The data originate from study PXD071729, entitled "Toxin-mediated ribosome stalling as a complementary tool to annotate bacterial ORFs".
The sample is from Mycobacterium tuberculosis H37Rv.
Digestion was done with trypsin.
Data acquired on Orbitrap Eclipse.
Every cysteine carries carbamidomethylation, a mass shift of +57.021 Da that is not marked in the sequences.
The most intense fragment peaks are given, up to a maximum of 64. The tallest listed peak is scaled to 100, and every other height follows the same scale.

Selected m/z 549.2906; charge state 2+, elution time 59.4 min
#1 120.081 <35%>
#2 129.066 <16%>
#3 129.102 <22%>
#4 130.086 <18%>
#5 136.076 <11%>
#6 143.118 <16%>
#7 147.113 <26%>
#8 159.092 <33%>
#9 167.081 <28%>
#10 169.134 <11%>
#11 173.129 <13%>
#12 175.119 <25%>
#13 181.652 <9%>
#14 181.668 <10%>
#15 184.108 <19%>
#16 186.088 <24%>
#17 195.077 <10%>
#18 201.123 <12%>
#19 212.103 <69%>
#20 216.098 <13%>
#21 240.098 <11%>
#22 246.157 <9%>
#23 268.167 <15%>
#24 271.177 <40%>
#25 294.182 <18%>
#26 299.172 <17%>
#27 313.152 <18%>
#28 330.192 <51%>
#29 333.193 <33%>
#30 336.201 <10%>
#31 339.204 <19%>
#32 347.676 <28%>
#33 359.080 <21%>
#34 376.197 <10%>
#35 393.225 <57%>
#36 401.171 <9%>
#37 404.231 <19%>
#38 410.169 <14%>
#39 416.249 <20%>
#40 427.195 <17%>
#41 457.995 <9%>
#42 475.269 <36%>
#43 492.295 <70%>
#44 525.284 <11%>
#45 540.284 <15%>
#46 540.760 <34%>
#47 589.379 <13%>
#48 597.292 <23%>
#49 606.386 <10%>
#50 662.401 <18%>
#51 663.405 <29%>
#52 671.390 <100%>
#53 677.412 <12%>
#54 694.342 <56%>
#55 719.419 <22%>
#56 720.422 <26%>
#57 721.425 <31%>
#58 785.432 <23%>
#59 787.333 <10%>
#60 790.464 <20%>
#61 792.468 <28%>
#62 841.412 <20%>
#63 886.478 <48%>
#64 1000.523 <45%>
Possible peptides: {"PNTNPVAAWK": "near certain"}
Elemental formula: C50H76N14O14; Explained intensity: 44%; Bonds covered: 8 of 9; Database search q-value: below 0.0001; Taxon: Mycobacterium tuberculosis; Precursor neutral mass: 1096.567 Da
Annotated peaks:
#1 120.081 <35%> <none>
#2 129.066 <16%> <none>
#3 129.102 <22%> <y1-H2O>
#4 130.086 <18%> <y1-NH3>
#5 136.076 <11%> <none>
#6 143.118 <16%> <none>
#7 147.113 <26%> <y1>
#8 159.092 <33%> <imm W>
#9 167.081 <28%> <none>
#10 169.134 <11%> <none>
#11 173.129 <13%> <none>
#12 175.119 <25%> <none>
#13 181.652 <9%> <none>
#14 181.668 <10%> <none>
#15 184.108 <19%> <a2>
#16 186.088 <24%> <none>
#17 195.077 <10%> <b2-NH3>
#18 201.123 <12%> <none>
#19 212.103 <69%> <b2>
#20 216.098 <13%> <internal NT>
#21 240.098 <11%> <none>
#22 246.157 <9%> <none>
#23 268.167 <15%> <internal PVA>
#24 271.177 <40%> <none>
#25 294.182 <18%> <none>
#26 299.172 <17%> <none>
#27 313.152 <18%> <b3>
#28 330.192 <51%> <none>
#29 333.193 <33%> <y2>
#30 336.201 <10%> <y6^2>
#31 339.204 <19%> <internal PVAA>
#32 347.676 <28%> <none>
#33 359.080 <21%> <none>
#34 376.197 <10%> <none>
#35 393.225 <57%> <y7^2>
#36 401.171 <9%> <none>
#37 404.231 <19%> <y3>
#38 410.169 <14%> <b4-NH3>
#39 416.249 <20%> <none>
#40 427.195 <17%> <b4>
#41 457.995 <9%> <none>
#42 475.269 <36%> <y4>
#43 492.295 <70%> <none>
#44 525.284 <11%> <internal PVAAW>
#45 540.284 <15%> <precursor-H2O^2>
#46 540.760 <34%> <none>
#47 589.379 <13%> <none>
#48 597.292 <23%> <none>
#49 606.386 <10%> <none>
#50 662.401 <18%> <none>
#51 663.405 <29%> <none>
#52 671.390 <100%> <y6>
#53 677.412 <12%> <none>
#54 694.342 <56%> <none>
#55 719.419 <22%> <none>
#56 720.422 <26%> <none>
#57 721.425 <31%> <none>
#58 785.432 <23%> <y7>
#59 787.333 <10%> <none>
#60 790.464 <20%> <none>
#61 792.468 <28%> <none>
#62 841.412 <20%> <none>
#63 886.478 <48%> <y8>
#64 1000.523 <45%> <y9>